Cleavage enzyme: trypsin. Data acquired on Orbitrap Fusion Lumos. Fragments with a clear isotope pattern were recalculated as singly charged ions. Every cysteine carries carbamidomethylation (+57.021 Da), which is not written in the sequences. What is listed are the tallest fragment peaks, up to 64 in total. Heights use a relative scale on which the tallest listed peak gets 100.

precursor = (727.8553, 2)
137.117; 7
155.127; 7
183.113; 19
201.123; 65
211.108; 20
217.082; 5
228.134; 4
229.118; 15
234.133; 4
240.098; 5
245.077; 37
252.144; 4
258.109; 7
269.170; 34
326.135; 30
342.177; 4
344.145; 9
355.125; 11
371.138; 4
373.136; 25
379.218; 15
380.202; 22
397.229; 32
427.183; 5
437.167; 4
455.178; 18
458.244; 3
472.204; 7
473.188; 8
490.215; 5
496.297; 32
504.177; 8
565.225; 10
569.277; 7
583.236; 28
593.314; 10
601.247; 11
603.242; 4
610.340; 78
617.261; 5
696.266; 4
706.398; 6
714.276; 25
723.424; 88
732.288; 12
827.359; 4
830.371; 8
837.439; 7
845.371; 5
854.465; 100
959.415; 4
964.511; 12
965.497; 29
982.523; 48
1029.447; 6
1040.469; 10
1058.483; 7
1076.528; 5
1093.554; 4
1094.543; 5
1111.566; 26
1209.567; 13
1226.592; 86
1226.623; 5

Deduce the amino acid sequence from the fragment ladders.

The precursor ion at m/z 727.8553 carries charge 2+, so its neutral mass is 1453.696 Da.

y ions, from the C-terminus, starting at water plus a proton (19.018):
y1 155.127: +136.109 = K(+8.01)
y2 269.170: +114.043 = N
y3 397.229: +128.059 = Q
y4 496.297: +99.068 = V
y5 610.340: +114.043 = N
y6 723.424: +113.084 = L/I
y7 854.465: +131.041 = M
y8 982.523: +128.058 = Q
y9 1111.566: +129.043 = E
y10 1226.592: +115.026 = D
The last y ion falls 228.11 short of MH+, which corresponds to possibly D + L/I, or E + V, or M + P

From a start of one proton (1.007), the b ions read from the N-terminal end:
b2 229.118: +228.111 = possibly D + L/I, or E + V, or M + P
b3 344.145: +115.027 = D
b4 473.188: +129.043 = E
b5 601.247: +128.059 = Q
b6 732.288: +131.041 = M
b7 845.371: +113.083 = L/I
b8 959.415: +114.044 = N
b9 1058.483: +99.068 = V
From the last b ion to the whole peptide (MH+, less water): 378.21 = a gap (residues unknown)

That gives {228.111}DEQMLNVQNK[Label:13C(6)15N(2)]; these steps do not settle the rest. Any L could be I.

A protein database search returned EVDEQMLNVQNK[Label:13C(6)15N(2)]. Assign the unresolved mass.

228.111 = EV (calculated 228.111)
The whole peptide comes to 1453.696 Da, against 1453.696 measured.

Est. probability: 0.99
Interpreted peaks:
mz,ion
854.465,y7
723.424,y6
1226.592,y10
610.340,y5
201.123,a2
982.523,y8
245.077,internal-DE
269.170,y2
397.229,y3
496.297,y4
326.135,b3-H2O
965.497,y8-NH3
583.236,b5-H2O
1111.566,y9
714.276,b6-H2O
373.136,internal-DEQ
380.202,y3-NH3
211.108,b2-H2O
455.178,b4-H2O
229.118,b2
379.218,y3-H2O
1209.567,y10-NH3
732.288,b6
601.247,b5
355.125,internal-DEQ-H2O
1040.469,b9-H2O
593.314,y5-NH3
344.145,b3
473.188,b4
504.177,internal-DEQM
155.127,y1
837.439,y7-NH3
472.204,internal-VDEQ
137.117,y1-H2O
258.109,internal-EQ
1058.483,b9
706.398,y6-NH3
217.082,internal-DE-CO
845.371,b7
1094.543,y9-NH3
240.098,internal-EQ-H2O
827.359,b7-H2O
228.134,internal-LN
1093.554,y9-H2O
252.144,y2-NH3
959.415,b8
342.177,internal-NVQ
458.244,internal-MLNV